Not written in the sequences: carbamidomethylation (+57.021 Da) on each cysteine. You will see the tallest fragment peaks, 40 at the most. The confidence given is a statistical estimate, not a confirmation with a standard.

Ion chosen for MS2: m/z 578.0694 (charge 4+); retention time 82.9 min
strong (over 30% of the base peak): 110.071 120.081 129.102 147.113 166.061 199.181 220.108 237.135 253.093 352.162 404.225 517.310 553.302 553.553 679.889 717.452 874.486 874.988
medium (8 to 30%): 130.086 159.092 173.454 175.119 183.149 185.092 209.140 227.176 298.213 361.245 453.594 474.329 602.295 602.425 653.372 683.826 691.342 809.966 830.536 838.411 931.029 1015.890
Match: VHDPIEFIHDYLLDKLTIK (99%)
Modifications: none; Chemical formula: C109H169N25O30; Monoisotopic mass: 2308.2467 Da; Intensity explained: 77%; Source protein: D-lactate dehydrogenase (cytochrome) (SMUL_0787, A0AA86DYV9); Location: 817-835; Protein's organism: Sulfurospirillum multivorans; Precursor neutral mass: 2308.248 Da; Residues whose order the peaks leave open: H9-D10, T17-I18
Fragment ions:
ion	m/z
Imm-H	110.07
Imm-F	120.08
y1-18	129.10
y1-17	130.09
y1	147.11
int(LL-28)	199.18
a2	209.14
int(LL)	227.18
b2	237.14
int(HD)	253.09
b3	352.16
y3	361.25
y11^3+	453.59
y4	474.33
y18^4+	553.30
y18^4+ M+1	553.55
b10^2+	602.30
y5	602.43
y16^3+	653.37
y11^2+	679.89
b11^2+	683.83
b6	691.34
y6	717.45
y13^2+	809.97
y7	830.54
b7	838.41
y14^2+	874.49
y14^2+ M+1	874.99
y15^2+	931.03

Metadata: Species in the dataset: Sulfurospirillum multivorans and Sulfurospirillum cavolei NBRC 109482. Peptides were generated by digestion with trypsin. The instrument in this experiment was Orbitrap Fusion; ions were fragmented by HCD.